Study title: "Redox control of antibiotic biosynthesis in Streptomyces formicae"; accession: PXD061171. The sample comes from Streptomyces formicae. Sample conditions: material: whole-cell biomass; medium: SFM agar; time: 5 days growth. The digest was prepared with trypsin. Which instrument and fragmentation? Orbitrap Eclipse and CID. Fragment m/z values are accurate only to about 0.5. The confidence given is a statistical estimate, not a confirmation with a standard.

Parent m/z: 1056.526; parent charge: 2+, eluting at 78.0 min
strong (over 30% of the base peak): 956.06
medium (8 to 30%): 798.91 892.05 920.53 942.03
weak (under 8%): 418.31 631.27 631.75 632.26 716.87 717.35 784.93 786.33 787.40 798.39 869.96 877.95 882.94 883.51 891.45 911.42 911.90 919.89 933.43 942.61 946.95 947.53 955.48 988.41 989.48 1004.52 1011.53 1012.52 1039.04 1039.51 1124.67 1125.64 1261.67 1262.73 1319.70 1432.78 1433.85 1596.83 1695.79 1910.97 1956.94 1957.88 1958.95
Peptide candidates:
* (+304.21)-LSNSGTFIHGNYWGAPS (confidence 0.90)
Explained intensity: 10% | Backbone bonds with an ion: 6 of 16 | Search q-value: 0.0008 | Precursor neutral mass: 2111.037 Da | Termini: one end was not made by the enzyme
Assigned peaks: 988.41 y9; 1011.53 b7; 1124.67 b8; 1261.67 b9; 1432.78 b11; 798.39 b12++; 955.48 b15++